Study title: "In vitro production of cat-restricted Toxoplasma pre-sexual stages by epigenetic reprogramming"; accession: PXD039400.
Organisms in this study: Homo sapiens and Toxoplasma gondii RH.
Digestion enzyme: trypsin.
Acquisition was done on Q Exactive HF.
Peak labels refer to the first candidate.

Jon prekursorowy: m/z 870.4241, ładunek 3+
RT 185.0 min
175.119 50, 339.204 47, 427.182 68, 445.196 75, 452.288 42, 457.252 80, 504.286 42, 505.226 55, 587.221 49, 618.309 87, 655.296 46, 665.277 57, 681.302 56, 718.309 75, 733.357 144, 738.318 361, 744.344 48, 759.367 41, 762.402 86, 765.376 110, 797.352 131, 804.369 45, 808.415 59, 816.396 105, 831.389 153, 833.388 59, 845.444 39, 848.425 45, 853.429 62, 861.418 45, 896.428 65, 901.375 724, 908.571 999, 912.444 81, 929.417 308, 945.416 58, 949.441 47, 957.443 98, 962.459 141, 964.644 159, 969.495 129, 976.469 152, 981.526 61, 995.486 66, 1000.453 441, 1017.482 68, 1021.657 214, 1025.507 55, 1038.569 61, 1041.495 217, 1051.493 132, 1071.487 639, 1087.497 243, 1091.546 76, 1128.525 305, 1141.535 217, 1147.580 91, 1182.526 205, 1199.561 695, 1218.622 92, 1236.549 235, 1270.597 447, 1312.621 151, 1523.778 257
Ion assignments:
- y1, 175.119
- internal QPL, 339.204
- b4-H2O, 427.182
- b4, 445.196
- internal QPLL, 452.288
- b6-H2O, 655.296
- y5, 681.302
- y6, 738.318
- b7, 744.344
- b8, 831.389
- y7, 901.375
- y8, 1000.453
- y18-H2O(2+), 1017.482
- y9, 1071.487
- b10, 1087.497
- y10-NH3, 1182.526
- y10, 1199.561
- y11, 1312.621
Rank 1: IDDTIDASQQPLLQAVYGNNYDR
Posterior probability: 99%
Molecular formula: C112H173N31O41; Calculated monoisotopic mass: 2608.2405 Da; Precursor error: +3.8 ppm; Matched intensity: 40%; Bonds covered: 12 of 22; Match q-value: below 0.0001; From protein: ER LUMEN PROTEIN RETAINING RECEPTOR (BN1205_013740, A0A125YHM9); Protein's organism: Toxoplasma gondii; Neutral mass: 2608.250 Da; Order not shown by the fragments: I1-T4, I5-A7, P11-L12, N19-D22